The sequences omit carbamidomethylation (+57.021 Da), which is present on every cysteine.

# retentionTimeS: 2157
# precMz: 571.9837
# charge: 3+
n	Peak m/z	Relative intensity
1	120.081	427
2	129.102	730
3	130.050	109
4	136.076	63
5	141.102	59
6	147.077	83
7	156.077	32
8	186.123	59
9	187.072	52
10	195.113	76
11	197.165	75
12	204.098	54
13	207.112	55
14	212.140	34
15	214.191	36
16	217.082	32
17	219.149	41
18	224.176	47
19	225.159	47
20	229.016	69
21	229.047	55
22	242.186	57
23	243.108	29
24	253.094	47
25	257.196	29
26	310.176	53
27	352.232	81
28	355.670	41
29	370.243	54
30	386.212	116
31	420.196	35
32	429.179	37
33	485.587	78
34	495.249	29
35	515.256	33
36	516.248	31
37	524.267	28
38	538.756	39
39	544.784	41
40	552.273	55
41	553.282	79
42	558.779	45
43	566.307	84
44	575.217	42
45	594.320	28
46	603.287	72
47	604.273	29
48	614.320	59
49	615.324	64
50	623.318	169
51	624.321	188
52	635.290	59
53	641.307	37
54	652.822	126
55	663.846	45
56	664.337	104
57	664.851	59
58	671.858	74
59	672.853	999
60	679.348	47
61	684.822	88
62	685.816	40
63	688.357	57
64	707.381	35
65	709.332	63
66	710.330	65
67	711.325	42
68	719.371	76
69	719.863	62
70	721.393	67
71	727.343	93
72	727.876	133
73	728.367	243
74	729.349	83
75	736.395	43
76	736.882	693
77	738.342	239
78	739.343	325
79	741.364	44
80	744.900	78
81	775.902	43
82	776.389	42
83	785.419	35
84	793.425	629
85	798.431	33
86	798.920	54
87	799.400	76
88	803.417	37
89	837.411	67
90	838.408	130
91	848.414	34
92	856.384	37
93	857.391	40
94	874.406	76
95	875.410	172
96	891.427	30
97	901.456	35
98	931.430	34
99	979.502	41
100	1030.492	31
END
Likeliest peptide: KLQPTVRNYVENRP [firm, 98%]
Modifications: none; Molecular formula: C75H124N24O22; Matched intensity: 40%; Cleavages seen: 9 of 13; Measured neutral mass: 1712.929 Da; Order not fixed by the main ion series: T5-V6, N8-Y9, N12-P14
Explained peaks:
- Imm-Y, 136.076
- a2, 214.191
- b2-H2O, 224.176
- b2-NH3, 225.159
- b2, 242.186
- b3-H2O, 352.232
- b3, 370.243
- y3, 386.212
- y4, 515.256
- y8²⁺, 524.267
- precursor-NH3³⁺, 566.307
- y5, 614.320
- y10-H2O²⁺, 615.324
- y10²⁺, 624.321
- y11-H2O²⁺, 663.846
- y11-NH3²⁺, 664.337
- y11²⁺, 672.853
- y12-H2O²⁺, 727.876
- y12-NH3²⁺, 728.367
- y12²⁺, 736.882
- y13²⁺, 793.425
- y7-NH3, 874.406
- y7, 891.427
- y8-NH3, 1030.492

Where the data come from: Sample species: Homo sapiens. Conditions of this sample: material: frontal cortex; clinical group: Alzheimer's disease. The digest was prepared with Lys-N. Instrument = Orbitrap Eclipse; fragmentation = HCD.